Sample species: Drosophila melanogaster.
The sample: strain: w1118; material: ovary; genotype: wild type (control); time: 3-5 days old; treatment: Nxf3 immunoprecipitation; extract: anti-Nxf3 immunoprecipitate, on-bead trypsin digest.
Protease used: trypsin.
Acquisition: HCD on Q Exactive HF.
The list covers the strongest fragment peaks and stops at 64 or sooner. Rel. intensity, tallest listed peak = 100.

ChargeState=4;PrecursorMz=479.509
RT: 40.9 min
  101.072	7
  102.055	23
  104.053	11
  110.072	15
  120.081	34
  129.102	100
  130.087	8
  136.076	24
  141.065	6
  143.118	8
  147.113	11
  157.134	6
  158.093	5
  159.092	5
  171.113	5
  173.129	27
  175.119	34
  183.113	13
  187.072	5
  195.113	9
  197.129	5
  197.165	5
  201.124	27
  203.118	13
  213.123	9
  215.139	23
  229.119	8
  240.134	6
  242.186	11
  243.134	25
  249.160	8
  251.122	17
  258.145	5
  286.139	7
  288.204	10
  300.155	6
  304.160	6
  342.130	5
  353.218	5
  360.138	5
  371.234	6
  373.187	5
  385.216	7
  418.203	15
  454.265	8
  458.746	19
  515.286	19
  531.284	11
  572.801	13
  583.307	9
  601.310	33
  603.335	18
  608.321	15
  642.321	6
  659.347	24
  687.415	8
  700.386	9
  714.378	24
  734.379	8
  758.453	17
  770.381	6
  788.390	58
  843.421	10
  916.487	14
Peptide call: KIETEVADLKEQLNER
Reliability: confident
Modifications: none | Molecular formula: C81H139N23O30 | Monoisotopic mass: 1914.0058 Da | Share of listed intensity explained: 41% | Bonds covered: 13 of 15 | Order not fixed by the main ion series: K1-I2, T4-E5
Assignments:
101.072,imm. Q
102.055,imm. E
158.093,y1-NH3
175.119,y1
242.186,b2
286.139,int(VAD)
300.155,int(EVA)
304.160,y2
342.130,int(ETE-H2O)
353.218,b3-H2O
360.138,int(ETE)
371.234,b3
418.203,y3
454.265,b4-H2O
458.746,y7++
515.286,y8++
531.284,y4
572.801,y9++
583.307,b5-H2O
601.310,b5
608.321,y10++
642.321,y5-NH3
659.347,y5
700.386,b6
770.381,y6-H2O
788.390,y6
916.487,y7